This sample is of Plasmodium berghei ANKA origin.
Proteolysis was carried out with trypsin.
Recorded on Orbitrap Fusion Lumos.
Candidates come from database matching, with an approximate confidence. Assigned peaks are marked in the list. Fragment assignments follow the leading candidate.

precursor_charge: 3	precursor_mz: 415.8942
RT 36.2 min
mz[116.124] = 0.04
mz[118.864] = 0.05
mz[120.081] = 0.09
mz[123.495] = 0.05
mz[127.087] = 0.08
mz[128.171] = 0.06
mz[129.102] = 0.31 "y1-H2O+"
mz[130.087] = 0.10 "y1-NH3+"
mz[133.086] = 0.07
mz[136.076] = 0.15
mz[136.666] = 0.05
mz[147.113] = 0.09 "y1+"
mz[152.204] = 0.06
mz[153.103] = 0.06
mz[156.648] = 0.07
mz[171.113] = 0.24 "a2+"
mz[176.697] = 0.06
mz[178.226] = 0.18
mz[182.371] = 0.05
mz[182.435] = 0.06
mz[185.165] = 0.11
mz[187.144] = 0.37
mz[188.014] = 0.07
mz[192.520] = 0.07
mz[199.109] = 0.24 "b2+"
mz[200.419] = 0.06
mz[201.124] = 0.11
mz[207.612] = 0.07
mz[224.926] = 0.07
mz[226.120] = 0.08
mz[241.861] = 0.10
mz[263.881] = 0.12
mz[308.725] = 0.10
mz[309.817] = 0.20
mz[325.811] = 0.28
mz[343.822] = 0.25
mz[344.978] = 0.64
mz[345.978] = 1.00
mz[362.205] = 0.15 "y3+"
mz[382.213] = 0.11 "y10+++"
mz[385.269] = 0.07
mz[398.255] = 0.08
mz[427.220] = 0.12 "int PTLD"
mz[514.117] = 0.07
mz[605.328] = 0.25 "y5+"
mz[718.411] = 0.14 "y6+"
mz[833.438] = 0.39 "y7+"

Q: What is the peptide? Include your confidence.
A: TPTLDIDKNTK (confidence 99%)